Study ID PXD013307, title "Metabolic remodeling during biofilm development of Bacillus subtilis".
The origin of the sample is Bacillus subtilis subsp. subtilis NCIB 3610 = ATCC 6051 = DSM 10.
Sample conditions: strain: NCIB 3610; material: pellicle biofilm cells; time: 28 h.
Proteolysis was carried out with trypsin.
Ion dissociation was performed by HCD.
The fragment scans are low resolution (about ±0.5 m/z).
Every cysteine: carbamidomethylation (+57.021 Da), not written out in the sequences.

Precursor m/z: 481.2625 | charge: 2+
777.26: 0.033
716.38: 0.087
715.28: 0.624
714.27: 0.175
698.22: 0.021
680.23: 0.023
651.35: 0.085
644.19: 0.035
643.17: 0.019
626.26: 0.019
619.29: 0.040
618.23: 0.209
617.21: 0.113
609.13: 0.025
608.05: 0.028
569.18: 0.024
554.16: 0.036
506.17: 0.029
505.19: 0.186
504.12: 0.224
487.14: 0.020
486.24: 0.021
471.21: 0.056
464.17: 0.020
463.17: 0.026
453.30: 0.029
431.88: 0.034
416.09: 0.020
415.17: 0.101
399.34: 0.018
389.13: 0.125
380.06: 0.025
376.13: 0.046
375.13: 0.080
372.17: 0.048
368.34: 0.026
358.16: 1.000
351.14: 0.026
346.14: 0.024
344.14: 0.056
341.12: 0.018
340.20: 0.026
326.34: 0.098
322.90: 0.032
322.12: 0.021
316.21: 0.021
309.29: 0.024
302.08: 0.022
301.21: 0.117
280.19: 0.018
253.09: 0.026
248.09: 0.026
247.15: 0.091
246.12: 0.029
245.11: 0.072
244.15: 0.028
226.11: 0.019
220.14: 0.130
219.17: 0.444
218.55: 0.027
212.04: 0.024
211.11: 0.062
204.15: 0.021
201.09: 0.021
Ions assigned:
204.15 → y_2 +GK
301.21 → y_3 +P
372.17 → y_4 +A
471.21 → y_5 +V
618.23 → y_6 +M[+15.9949]
715.28 → y_7 +P
358.16 → y_7++
247.15 → b_2 +VF
344.14 → b_3 +P
219.17 → a_2
316.21 → a_3
463.17 → a_4
619.29 → y_6 M+1
716.38 → y_7 M+1
Leading candidate: VFPM[+15.9949]VAPGK - 0.99
Mods: oxidation on M4; Calculated monoisotopic mass: 960.5103 Da; Intensity explained: 54%; Bond coverage: 6 of 8; Protein match: Acetolactate synthase large subunit (ilvB, P37251); Taxon: Bacillus subtilis; Stretches of unproven order: V1-F2, G8-K9